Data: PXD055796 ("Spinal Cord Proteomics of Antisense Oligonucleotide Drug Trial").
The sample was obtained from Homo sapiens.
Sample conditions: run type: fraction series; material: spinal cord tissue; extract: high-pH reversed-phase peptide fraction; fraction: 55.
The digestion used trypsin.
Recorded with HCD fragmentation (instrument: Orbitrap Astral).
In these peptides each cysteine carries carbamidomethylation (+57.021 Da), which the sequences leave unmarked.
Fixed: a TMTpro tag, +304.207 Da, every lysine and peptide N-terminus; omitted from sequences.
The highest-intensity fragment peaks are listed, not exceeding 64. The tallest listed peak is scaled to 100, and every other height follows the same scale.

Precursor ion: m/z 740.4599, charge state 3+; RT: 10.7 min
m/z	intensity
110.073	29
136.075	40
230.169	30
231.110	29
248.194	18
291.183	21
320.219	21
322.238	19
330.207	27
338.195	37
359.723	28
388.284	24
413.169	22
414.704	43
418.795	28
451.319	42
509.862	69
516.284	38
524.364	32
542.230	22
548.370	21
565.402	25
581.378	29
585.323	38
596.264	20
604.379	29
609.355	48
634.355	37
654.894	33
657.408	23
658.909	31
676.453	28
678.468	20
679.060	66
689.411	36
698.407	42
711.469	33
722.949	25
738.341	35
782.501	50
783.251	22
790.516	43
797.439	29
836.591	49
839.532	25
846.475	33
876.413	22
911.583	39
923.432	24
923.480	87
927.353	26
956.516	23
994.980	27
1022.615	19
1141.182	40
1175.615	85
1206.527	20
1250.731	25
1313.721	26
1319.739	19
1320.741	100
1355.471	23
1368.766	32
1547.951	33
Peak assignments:
y1 +K: 451.319
y3 +FL: 711.469
y5 +SL: 911.583
b2 +KV: 836.591
b2^2: 418.795
b5^2 +PLD: 581.378
b6^2 +M[Oxidation]: 654.894
b7^2 +S: 698.407
b7-H2O^2: 689.411
Top hit: KVPLDM[Oxidation]SLFLK, secure, 99%
Mods: oxidation on M6 | Chemical formula: C85[13C]21H178N16[15N]6O25S | Calculated mass: 2218.3581 Da | Bond coverage: 6 of 10 | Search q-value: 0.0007 | Measured neutral mass: 2218.358 Da | Order not fixed by the main ion series: K1-V2, P3-D5, F9-L10